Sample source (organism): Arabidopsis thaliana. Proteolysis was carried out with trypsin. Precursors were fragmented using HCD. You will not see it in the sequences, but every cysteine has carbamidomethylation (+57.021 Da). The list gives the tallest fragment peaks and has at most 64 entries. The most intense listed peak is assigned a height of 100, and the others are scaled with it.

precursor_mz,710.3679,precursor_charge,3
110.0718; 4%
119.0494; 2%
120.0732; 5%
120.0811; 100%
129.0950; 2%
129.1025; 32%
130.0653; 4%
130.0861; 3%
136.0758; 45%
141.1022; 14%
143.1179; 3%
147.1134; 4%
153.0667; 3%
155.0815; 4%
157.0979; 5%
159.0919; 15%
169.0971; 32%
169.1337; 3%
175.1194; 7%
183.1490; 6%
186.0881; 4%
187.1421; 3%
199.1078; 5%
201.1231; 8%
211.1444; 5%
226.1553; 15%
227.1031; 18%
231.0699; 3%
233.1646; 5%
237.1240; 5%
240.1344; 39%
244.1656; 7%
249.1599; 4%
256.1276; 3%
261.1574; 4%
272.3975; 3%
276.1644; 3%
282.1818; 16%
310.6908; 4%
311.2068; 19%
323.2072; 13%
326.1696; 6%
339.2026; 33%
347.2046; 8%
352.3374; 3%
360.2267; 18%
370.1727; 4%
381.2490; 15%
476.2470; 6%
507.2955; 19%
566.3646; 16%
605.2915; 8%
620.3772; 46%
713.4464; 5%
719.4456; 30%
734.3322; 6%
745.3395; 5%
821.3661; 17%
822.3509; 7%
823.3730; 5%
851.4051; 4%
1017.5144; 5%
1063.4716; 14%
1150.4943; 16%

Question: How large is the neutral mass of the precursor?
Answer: By the relation M = (m/z − 1.00728) × 3, M is 2128.082 Da.

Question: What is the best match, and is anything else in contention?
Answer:
* PAAVPAIVFLSGGQSEEEATR (prob. 99%)

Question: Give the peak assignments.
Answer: [(120.0811, "Imm-F"), (141.1022, "a2"), (169.0971, "b2"), (175.1194, "y1"), (186.0881, "internal GQ"), (201.1231, "internal LS"), (233.1646, "internal FL-CO"), (240.1344, "b3"), (261.1574, "internal FL"), (276.1644, "y2"), (282.1818, "internal PAI"), (311.2068, "a4"), (339.2026, "b4"), (347.2046, "y3"), (360.2267, "internal IVF"), (381.2490, "internal VPAI"), (476.2470, "y4"), (507.2955, "b6"), (605.2915, "y5"), (620.3772, "b7"), (719.4456, "b8"), (734.3322, "y6"), (821.3661, "y7"), (1063.4716, "y10"), (1150.4943, "y11")]